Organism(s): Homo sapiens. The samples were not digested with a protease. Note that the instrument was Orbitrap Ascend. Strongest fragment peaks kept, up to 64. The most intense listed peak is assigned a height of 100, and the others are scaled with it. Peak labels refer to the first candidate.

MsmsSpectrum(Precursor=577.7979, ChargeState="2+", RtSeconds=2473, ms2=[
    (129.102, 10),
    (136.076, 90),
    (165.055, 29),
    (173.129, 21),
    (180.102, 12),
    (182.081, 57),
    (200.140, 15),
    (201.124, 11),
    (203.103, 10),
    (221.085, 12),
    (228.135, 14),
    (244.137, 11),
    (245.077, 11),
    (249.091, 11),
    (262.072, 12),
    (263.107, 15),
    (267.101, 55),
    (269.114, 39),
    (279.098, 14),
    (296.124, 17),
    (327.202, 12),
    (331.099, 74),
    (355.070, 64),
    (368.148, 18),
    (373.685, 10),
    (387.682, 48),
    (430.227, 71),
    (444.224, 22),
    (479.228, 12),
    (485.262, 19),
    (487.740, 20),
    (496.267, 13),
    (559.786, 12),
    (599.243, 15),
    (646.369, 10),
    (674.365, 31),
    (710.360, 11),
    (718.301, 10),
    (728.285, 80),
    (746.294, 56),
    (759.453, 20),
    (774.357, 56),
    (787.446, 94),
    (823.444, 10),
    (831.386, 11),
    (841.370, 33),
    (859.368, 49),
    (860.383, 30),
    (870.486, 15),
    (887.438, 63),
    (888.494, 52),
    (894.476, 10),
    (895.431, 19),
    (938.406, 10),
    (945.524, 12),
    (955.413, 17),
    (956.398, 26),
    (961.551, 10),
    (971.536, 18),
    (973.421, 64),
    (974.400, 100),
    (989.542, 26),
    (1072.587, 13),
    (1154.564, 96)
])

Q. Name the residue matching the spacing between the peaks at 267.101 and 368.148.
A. Gap of 101.047 observed, consistent with residue mass 101.048 for threonine (T).

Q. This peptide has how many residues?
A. Length: 10 residues.

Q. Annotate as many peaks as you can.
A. 267.101 = y2, 368.148 = y3, 894.476 = y8, 496.267 = y9²⁺, 674.365 = b6, 787.446 = b7, 888.494 = b8, 989.542 = b9, 203.103 = y2-CH4SO, 249.091 = y2-H2O, 870.486 = b8-H2O, 971.536 = b9-H2O, 646.369 = a6, 759.453 = a7, 961.551 = a9, 136.076 = imm Y

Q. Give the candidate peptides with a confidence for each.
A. {"YPSRAVITTM(ox)": "confident"}

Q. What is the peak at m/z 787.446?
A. That peak, m/z 787.446, is b7: the first 7 residues (YPSRAVI), charge 1+.

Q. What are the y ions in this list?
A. y2, y3, y8 and y9.